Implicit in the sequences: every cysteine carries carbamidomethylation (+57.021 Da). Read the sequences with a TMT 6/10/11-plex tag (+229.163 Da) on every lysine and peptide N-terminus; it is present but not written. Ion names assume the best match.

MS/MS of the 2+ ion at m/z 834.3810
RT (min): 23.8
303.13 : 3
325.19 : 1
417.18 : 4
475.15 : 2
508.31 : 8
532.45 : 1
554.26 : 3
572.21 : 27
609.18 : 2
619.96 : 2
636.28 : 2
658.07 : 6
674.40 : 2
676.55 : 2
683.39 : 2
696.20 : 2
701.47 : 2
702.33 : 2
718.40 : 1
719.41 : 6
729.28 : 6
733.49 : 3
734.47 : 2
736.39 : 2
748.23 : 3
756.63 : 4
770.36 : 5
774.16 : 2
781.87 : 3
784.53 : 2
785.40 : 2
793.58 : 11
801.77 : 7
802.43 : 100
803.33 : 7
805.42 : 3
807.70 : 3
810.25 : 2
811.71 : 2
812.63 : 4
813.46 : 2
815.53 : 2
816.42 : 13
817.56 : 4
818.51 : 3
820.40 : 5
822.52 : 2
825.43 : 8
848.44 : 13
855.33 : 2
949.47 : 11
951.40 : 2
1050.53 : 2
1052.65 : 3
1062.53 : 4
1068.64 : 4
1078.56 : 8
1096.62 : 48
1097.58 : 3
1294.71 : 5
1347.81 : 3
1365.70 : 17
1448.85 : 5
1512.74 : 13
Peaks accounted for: y2 = 303.13, y4 = 475.15, y5-H2O = 554.26, y5 = 572.21, y6 = 719.41, b5 = 733.49, b5 iso1 = 734.47, y7-H2O = 802.43, y7-H2O iso1 = 803.33, precursor-H2O^2+ = 825.43, b6 = 848.44, b7 = 949.47, a8 = 1068.64, b8-H2O = 1078.56, b8 = 1096.62, b8 iso1 = 1097.58, b10 = 1294.71, b11-H2O = 1347.81, b11 = 1365.70, b12 = 1512.74
Peptide candidates: {"SQSSNDTFPTAM[Oxidation]H": "99%"}
PTMs: oxidation on M12 | Bonds covered: 8 of 12 | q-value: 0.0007 | Organism: Homo sapiens | Measured neutral mass: 1666.747 Da | Residues the ladder does not order: S1-N5

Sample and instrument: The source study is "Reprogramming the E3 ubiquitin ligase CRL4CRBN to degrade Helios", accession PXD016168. Sample source (organism): Homo sapiens. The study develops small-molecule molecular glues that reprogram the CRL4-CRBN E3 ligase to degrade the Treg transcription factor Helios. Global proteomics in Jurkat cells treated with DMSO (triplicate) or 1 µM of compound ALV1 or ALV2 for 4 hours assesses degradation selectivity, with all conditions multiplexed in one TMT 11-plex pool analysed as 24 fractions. Sample conditions: run type: fraction series; strain: Jurkat; material: cells; health: T-cell acute lymphoblastic leukemia cell line; time: 4 hours; tmt channels: vehicle (DMSO) x3, ALV1 1 µM, ALV2 1 µM; fraction: 13. Protease for the digest: trypsin. The measurements used Orbitrap Fusion Lumos as the mass spectrometer and CID for fragmentation. Low-resolution MS/MS; allow 0.5 m/z on fragment masses.